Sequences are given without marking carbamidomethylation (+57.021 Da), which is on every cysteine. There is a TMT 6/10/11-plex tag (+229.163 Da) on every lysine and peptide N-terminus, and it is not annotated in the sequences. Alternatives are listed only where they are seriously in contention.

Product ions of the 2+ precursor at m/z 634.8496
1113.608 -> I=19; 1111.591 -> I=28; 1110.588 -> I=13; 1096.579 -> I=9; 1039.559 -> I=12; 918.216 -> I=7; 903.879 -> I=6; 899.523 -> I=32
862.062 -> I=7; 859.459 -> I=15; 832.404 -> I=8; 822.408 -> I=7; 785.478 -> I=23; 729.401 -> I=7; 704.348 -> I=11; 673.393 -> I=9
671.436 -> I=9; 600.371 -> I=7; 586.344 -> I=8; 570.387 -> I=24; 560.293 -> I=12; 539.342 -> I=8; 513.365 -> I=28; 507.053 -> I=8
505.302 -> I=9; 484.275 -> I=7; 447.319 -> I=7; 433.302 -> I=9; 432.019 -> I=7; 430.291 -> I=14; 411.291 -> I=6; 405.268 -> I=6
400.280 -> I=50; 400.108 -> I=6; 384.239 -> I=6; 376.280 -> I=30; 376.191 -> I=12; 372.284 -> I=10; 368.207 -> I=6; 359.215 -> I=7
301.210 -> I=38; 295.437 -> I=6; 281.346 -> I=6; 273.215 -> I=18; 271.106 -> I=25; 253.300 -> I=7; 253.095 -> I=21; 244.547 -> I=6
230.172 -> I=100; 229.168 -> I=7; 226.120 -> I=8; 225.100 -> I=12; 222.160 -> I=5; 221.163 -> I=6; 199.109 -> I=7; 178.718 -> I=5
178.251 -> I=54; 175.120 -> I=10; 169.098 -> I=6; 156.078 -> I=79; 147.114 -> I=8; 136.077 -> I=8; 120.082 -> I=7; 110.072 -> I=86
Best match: AVIGTNNVDH [near certain]
Modified residues: only the fixed ones | Elemental formula: C51[13C]4H90N15[15N]O18 | Backbone bonds with an ion: 9 of 9 | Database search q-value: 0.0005 | Protein match: Formate dehydrogenase, alpha subunit (Dhaf_1398, B8FNS9) | Location: 339-348 | Organism: Desulfitobacterium hafniense | Observed mass: 1267.685 Da | Specificity: one end was not made by the enzyme | Residues the ladder does not order: none
Labelled peaks:
110.072 imm. H
156.078 y1
230.172 cleaved tag
253.095 y2-H2O
271.106 y2
273.215 a1
301.210 b1
372.284 a2
400.280 b2
513.365 b3
570.387 b4
671.436 b5
785.478 b6
899.523 b7

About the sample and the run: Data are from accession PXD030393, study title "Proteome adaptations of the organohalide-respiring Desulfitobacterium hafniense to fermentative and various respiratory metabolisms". organism=Desulfitobacterium hafniense DCB-2. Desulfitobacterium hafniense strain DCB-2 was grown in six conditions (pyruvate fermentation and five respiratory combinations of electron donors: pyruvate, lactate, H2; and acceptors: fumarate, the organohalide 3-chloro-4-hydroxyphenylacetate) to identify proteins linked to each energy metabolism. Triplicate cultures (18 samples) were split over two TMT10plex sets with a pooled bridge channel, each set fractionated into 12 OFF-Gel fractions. Sample details: strain: DCB-2; material: cells; extract: OFF-Gel peptide fraction; fraction: 05. Protease used: trypsin. Note that the data were acquired on Orbitrap Fusion Lumos with HCD fragmentation.